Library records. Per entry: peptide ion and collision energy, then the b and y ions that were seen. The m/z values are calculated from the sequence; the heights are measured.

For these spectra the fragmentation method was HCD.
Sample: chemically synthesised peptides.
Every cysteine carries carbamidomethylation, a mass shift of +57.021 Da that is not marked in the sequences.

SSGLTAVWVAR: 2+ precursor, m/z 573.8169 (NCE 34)
[175.071,7] (b2)
[175.119,57] (y1)
[232.093,21] (b3)
[246.156,3] (y2)
[345.224,10] (y3)
[446.225,4] (b5)
[531.304,35] (y4)
[630.372,35] (y5)
[701.409,42] (y6)
[802.457,100] (y7)
[915.541,7] (y8)
[972.562,27] (y9)

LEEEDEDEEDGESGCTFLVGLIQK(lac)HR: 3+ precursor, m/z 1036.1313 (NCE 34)
[175.119,33] (y1)
[243.134,37] (b2)
[312.178,14] (y2)
[372.177,7] (b3)
[462.275,6] (y7++)
[511.809,6] (y8++)
[512.294,6] (y3)
[616.246,5] (b5)
[640.353,31] (y4)
[753.437,28] (y5)
[866.521,11] (y6)
[923.542,100] (y7)
[1022.611,55] (y8)
[1135.695,27] (y9)
[1282.763,13] (y10)
[1383.811,11] (y11)

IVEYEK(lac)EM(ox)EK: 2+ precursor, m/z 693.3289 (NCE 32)
[147.113,20] (y1)
[213.160,100] (b2)
[276.155,8] (y2)
[342.202,30] (b3)
[423.191,22] (y3)
[441.200,7] (y6++)
[505.266,6] (b4)
[522.731,10] (y7++)
[552.233,25] (y4)
[620.276,2] (b9++)
[752.349,43] (y5)
[881.392,17] (y6)
[963.467,1] (b7)
[1044.455,49] (y7)
[1110.502,25] (b8)
[1173.498,62] (y8)
[1272.566,12] (y9)

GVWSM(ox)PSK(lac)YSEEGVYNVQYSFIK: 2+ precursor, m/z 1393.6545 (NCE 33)
[147.113,39] (y1)
[157.097,33] (b2)
[260.197,38] (y2)
[343.176,29] (b3)
[407.265,48] (y3)
[430.208,51] (b4)
[494.297,63] (y4)
[657.361,92] (y5)
[785.419,78] (y6)
[884.488,71] (y7)
[998.531,30] (y8)
[1161.594,100] (y9)
[1317.684,50] (y11)
[1446.726,32] (y12)
[1662.801,42] (y14)

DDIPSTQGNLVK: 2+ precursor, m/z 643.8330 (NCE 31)
[147.113,53] (y1)
[231.061,29] (b2)
[329.698,1] (y6++)
[344.145,6] (b3)
[359.265,7] (y3)
[441.198,5] (b4)
[472.264,90] (y9++)
[473.308,4] (y4)
[528.806,1] (y10++)
[530.330,10] (y5)
[586.320,9] (y11++)
[658.388,8] (y6)
[757.336,2] (b7)
[759.436,26] (y7)
[814.358,1] (b8)
[846.468,14] (y8)
[928.401,2] (b9)
[943.521,100] (y9)
[1140.553,1] (b11)

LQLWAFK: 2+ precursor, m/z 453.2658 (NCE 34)
[147.113,50] (y1)
[242.150,69] (b2)
[294.181,100] (y2)
[355.234,5] (b3)
[365.218,84] (y3)
[551.298,54] (y4)
[664.382,75] (y5)
[792.440,22] (y6)

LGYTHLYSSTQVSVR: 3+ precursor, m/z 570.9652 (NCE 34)
[171.113,19] (b2)
[175.119,59] (y1)
[274.187,11] (y2)
[361.219,76] (y3)
[460.288,100] (y4)
[562.275,29] (b10++)
[572.283,56] (b5)
[588.346,73] (y5)
[685.367,25] (b6)
[689.394,27] (y6)
[776.426,19] (y7)
[799.402,10] (y14++)
[848.430,17] (b7)
[863.458,40] (y8)
[935.462,10] (b8)
[1026.521,51] (y9)
[1139.605,37] (y10)

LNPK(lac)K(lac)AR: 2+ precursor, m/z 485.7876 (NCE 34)
[175.119,7] (y1)
[228.134,12] (b2)
[246.156,4] (y2)
[323.698,1] (y4++)
[363.213,1] (b5++)
[372.224,73] (y5++)
[429.246,3] (y6++)
[446.272,14] (y3)
[646.388,14] (y4)
[725.419,1] (b5)
[743.441,100] (y5)
[857.484,4] (y6)

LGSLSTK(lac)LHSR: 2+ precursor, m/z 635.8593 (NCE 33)
[171.113,13] (b2)
[175.119,14] (y1)
[258.145,33] (b3)
[262.151,20] (y2)
[356.709,1] (y5++)
[371.229,2] (b4)
[399.210,30] (y3)
[407.233,3] (y6++)
[450.749,13] (y7++)
[458.261,2] (b5)
[507.291,8] (y8++)
[512.294,26] (y4)
[550.807,9] (y9++)
[579.317,17] (y10++)
[712.410,23] (y5)
[759.425,2] (b7)
[813.458,39] (y6)
[900.490,100] (y7)
[1009.568,2] (b9)
[1013.574,13] (y8)
[1096.600,1] (b10)
[1100.606,11] (y9)
[1157.627,20] (y10)

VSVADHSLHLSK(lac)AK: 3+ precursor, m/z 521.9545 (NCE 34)
[147.113,56] (y1)
[187.108,58] (b2)
[218.150,27] (y2)
[286.176,3] (b3)
[357.213,7] (b4)
[378.224,10] (y6++)
[418.266,16] (y3)
[478.282,3] (y8++)
[505.298,58] (y4)
[546.812,64] (y9++)
[604.325,33] (y10++)
[618.382,45] (y5)
[639.844,100] (y11++)
[689.378,42] (y12++)
[732.894,72] (y13++)
[755.441,49] (y6)
[868.525,28] (y7)
[955.557,54] (y8)
[1092.616,13] (y9)
[1207.643,7] (y10)
[1278.680,7] (y11)

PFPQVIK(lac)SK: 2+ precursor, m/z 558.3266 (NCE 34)
[147.113,50] (y1)
[234.145,12] (y2)
[245.128,35] (b2)
[342.181,10] (b3)
[434.261,34] (y3)
[436.266,77] (y7++)
[509.800,6] (y8++)
[547.345,31] (y4)
[646.413,50] (y5)
[774.472,21] (y6)
[871.525,100] (y7)
[1018.593,7] (y8)

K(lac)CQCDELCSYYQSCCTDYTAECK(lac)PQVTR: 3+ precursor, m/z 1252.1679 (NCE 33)
[175.119,26] (y1)
[276.167,24] (y2)
[375.235,8] (y3)
[600.346,100] (y5)
[800.462,18] (y6)

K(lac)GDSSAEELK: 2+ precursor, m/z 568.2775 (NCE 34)
[147.113,24] (y1)
[258.145,22] (b2)
[260.197,26] (y2)
[373.172,30] (b3)
[389.239,11] (y3)
[460.204,6] (b4)
[518.282,9] (y4)
[547.236,2] (b5)
[589.319,12] (y5)
[618.273,3] (b6)
[676.351,20] (y6)
[747.316,5] (b7)
[763.383,35] (y7)
[876.358,7] (b8)
[878.410,47] (y8)
[935.432,100] (y9)
[989.442,2] (b9)

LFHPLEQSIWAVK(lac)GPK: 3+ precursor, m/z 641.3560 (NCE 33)
[147.113,13] (y1)
[244.166,11] (y2)
[261.160,6] (b2)
[301.187,42] (y3)
[398.219,34] (b3)
[501.303,36] (y4)
[600.372,36] (y5)
[608.355,7] (b5)
[671.409,68] (y6)
[737.398,17] (b6)
[857.488,100] (y7)
[865.457,15] (b7)
[952.489,28] (b8)
[970.572,6] (y8)
[1057.604,6] (y9)
[1065.573,9] (b9)